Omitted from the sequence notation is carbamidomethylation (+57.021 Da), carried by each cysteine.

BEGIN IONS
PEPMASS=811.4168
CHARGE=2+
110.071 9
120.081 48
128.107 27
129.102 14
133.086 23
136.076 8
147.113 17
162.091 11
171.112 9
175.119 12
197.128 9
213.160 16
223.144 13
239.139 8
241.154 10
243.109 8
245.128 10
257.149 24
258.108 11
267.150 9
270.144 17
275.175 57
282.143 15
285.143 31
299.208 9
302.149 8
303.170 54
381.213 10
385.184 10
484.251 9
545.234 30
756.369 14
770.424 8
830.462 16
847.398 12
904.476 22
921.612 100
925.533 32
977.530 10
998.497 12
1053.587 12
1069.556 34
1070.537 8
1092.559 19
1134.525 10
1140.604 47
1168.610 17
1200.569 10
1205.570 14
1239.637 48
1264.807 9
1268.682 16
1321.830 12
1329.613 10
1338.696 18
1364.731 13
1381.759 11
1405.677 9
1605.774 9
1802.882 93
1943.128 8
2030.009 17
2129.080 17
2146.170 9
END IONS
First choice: [+42.0106]-TNPVVAEIFSLM[+15.9949]SR (prob. 0.35)
Measured neutral mass: 1620.819 Da
Ions assigned: 120.081 = Imm-F; 175.119 = y1; 245.128 = y2-NH3; 258.108 = b2; 756.369 = y6; 998.497 = y8; 1168.610 = y10; 1364.731 = y12

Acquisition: The sample was obtained from Nicotiana benthamiana. Experimental condition: material: leaf nuclear fractions and isolated Cajal bodies; extract: fluorescence-activated sorted nuclei and particles, crosslink reversed; method: label-free, Orbitrap Exploris 480, top20 HCD; pooled peak list. Peptides were produced with trypsin as the protease. Fragments with a clear isotope pattern were recalculated as singly charged ions.